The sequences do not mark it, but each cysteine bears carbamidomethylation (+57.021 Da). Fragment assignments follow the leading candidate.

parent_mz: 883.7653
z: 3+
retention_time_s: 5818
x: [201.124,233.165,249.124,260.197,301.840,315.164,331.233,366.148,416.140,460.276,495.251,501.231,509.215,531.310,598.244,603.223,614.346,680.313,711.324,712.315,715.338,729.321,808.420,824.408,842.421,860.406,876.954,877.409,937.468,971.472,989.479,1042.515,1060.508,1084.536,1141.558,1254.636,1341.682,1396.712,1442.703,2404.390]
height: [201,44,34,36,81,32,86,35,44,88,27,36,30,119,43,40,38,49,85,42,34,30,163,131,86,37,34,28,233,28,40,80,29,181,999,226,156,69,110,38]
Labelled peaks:
260.197 → y_2
331.233 → y_3
460.276 → y_4
531.310 → y_5
808.420 → y_7
937.468 → y_8
1084.536 → y_9
1141.558 → y_10
1254.636 → y_11
1341.682 → y_12
1442.703 → y_13
201.124 → b_2
315.164 → b_3
501.231 → b_5
842.421 → b_8
989.479 → b_9
598.244 → b_6-H2O
711.324 → b_7-H2O
712.315 → b_7-NH3
824.408 → b_8-H2O
971.472 → b_9-H2O
1042.515 → b_10-H2O
366.148 → int. FAM(ox)
416.140 → int. NGED
Best hit: TVNGEDILFAM(ox)TSLGFENYAEALK
ID confidence: 99%
Elemental formula: C118H181N27O40S
Precursor mass error: +2.3 ppm
Share of listed intensity explained: 84%
Bonds covered: 16 of 23

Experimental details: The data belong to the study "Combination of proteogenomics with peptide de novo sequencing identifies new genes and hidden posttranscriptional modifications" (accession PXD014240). The biological source of the sample is Sordaria macrospora. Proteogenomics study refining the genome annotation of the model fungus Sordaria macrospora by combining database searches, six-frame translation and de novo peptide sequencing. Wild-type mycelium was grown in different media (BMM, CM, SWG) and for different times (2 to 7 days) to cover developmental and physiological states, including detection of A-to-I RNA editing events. Digestion: trypsin.